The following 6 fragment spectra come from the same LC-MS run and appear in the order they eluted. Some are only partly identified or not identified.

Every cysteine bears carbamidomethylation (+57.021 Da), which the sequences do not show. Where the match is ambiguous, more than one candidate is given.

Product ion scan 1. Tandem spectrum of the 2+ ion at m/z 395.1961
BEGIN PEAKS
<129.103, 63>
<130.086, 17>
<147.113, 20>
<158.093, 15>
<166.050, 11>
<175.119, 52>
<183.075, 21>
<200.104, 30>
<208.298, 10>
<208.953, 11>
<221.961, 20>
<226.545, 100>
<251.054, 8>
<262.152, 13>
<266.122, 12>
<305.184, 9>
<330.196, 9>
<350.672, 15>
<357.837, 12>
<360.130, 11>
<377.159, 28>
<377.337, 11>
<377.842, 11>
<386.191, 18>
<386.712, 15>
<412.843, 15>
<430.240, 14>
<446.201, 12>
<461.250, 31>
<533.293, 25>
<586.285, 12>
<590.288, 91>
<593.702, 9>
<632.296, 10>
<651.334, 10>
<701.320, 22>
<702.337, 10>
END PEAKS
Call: AQEAQSR
Confidence: 0.50
Ions assigned:
158.09  y1-17
175.12  y1
183.08  b2-17
200.10  b2
262.15  y2
350.67  y6-18^2
386.19  prec-18^2
461.25  y4
590.29  y5
701.32  y6-17

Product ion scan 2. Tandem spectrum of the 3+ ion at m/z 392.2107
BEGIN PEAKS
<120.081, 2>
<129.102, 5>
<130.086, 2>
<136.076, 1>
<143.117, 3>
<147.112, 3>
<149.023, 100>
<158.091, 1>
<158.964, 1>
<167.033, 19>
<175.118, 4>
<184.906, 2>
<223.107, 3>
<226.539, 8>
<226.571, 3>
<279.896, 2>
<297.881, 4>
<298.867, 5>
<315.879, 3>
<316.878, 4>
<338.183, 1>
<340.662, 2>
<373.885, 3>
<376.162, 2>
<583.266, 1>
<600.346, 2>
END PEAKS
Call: KKGSSGAHSTSK
Confidence: 0.30
Ions assigned:
129.10  b2^2
130.09  y1-17
147.11  y1

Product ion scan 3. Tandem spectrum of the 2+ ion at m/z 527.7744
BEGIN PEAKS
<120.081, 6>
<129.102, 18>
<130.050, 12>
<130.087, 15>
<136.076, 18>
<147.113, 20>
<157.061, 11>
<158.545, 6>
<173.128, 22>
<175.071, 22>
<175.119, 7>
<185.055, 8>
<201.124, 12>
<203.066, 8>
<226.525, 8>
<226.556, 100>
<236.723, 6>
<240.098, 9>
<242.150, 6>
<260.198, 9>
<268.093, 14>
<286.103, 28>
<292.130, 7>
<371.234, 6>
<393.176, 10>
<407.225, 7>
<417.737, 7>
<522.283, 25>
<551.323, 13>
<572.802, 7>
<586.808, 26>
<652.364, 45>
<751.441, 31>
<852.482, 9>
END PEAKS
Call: DSTVTYQLK
Confidence: 0.95
Modifications: none
Error: +0.0 ppm
Ions assigned:
129.10  y1-18
130.09  y1-17
136.08  immonium Y
147.11  y1
173.13  int TV-28
175.07  a2
185.06  b2-18
201.12  int TV
203.07  b2
242.15  int QL
260.20  y2
286.10  b3-18
292.13  int YQ
371.23  y3-17
393.18  int TYQ
417.74  y7-18^2
551.32  y4
652.36  y5
751.44  y6
852.48  y7

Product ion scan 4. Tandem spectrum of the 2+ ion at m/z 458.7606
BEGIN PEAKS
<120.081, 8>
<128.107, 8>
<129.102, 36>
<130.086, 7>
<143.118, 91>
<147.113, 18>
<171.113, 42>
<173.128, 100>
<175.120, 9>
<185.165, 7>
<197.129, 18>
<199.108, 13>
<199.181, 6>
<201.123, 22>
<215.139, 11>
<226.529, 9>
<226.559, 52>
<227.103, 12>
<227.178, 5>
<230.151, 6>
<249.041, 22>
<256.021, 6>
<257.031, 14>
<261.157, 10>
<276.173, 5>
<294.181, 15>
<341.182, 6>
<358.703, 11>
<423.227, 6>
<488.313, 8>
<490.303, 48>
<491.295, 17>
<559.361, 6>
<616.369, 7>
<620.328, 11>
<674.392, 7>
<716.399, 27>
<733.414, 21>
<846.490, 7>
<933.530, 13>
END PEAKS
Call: TVPEPVFK
Confidence: 0.70
Ions assigned:
120.08  immonium F
129.10  y1-18
130.09  y1-17
147.11  y1
173.13  a2
201.12  b2
276.17  y2-18
294.18  y2
358.70  y6^2
423.23  int VPEP
490.30  y4
716.40  y6

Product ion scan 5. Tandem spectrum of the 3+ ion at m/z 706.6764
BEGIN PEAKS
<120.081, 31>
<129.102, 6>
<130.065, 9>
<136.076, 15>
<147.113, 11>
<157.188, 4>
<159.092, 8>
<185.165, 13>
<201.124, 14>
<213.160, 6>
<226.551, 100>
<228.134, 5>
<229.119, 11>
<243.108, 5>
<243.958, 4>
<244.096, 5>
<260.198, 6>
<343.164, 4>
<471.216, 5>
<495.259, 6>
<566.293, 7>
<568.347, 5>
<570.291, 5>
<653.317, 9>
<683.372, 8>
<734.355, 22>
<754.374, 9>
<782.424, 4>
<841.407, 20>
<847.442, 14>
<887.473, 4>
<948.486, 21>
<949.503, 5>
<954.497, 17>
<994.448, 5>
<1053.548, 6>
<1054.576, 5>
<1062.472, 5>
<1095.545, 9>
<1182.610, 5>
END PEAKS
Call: none found

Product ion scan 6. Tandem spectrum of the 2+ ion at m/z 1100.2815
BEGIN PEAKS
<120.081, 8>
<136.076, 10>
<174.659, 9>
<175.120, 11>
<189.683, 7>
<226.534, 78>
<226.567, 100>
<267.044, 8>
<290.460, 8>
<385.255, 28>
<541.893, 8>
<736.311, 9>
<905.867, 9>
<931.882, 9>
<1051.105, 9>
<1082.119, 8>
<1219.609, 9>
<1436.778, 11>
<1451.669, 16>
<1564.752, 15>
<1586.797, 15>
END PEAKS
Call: no confident match

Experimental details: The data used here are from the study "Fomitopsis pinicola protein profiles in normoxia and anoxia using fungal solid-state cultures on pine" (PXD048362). The sample comes from Fomitopsis pinicola. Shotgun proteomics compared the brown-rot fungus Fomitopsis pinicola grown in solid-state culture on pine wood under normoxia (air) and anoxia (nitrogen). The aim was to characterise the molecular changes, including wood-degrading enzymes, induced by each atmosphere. enzyme=trypsin. The peptides were measured on Orbitrap Exploris 480.